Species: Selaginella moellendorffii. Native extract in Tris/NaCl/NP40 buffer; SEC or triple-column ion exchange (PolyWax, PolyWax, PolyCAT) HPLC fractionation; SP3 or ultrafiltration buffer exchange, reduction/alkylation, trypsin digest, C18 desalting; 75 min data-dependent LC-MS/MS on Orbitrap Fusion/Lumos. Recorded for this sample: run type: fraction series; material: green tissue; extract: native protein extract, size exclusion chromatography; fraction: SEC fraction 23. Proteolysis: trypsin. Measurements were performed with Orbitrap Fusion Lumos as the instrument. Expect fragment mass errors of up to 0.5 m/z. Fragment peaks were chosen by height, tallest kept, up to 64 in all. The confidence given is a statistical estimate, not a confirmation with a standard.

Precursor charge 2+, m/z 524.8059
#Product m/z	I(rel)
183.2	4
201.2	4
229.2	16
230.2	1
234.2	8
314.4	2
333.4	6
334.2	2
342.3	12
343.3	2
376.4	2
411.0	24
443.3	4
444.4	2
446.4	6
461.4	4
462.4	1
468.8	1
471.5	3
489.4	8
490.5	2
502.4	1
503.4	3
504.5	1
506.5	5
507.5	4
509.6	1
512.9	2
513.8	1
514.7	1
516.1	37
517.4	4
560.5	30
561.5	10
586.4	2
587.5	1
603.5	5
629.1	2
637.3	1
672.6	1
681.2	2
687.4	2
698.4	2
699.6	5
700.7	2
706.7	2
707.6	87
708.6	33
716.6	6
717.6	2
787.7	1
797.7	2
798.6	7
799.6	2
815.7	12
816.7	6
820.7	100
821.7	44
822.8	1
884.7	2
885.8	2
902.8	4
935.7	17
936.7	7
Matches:
1. LDIFNIVSK: high, 99%
Molecular formula: C49H81N11O14
Precursor mass error: +0.8 ppm
Intensity explained: 89%
Bond coverage: 8 of 8
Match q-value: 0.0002
Stretches of unproven order: none
Fragment assignments:
820.7	y7
707.6	y6
821.7	y7 M+1
516.1	p-H2O++
708.6	y6 M+1
560.5	y5
411.0	y7++
935.7	y8
229.2	b2
342.3	b3
815.7	b7
561.5	y5 M+1
234.2	y2
489.4	b4
798.6	b7-NH3
936.7	y8 M+1
716.6	b6
816.7	b7 M+1
446.4	y4
333.4	y3
699.6	b6-NH3
603.5	b5
461.4	a4
902.8	b8
201.2	a2
471.5	b4-H2O
490.5	b4 M+1
884.7	b8-H2O
717.6	b6 M+1
797.7	b7-H2O
799.6	b7-NH3 M+1
700.7	b6-NH3 M+1
885.8	b8-H2O M+1